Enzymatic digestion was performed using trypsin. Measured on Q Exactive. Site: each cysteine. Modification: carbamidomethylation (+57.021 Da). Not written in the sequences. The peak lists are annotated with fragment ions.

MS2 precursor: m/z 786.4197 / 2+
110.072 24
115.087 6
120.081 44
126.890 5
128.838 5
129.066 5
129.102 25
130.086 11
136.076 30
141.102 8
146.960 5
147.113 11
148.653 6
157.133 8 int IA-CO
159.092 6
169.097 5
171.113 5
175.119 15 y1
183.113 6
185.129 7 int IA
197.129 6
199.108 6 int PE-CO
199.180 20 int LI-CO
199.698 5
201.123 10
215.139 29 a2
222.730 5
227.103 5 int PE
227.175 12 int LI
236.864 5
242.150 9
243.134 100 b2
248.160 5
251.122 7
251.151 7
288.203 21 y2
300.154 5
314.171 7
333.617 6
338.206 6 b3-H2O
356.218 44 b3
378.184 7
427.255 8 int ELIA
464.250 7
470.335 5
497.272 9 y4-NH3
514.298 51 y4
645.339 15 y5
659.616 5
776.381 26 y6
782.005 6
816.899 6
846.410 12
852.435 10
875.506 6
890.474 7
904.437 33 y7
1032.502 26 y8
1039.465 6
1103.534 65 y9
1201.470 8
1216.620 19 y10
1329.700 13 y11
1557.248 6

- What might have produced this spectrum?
  IELIAQQMMPEIR
How sure: confident

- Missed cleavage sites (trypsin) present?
  No site was missed.

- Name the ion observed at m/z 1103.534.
  It is y9 at m/z 1103.534: the last 9 residues (AQQMMPEIR), charge 1+.

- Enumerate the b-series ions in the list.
  b2 and b3.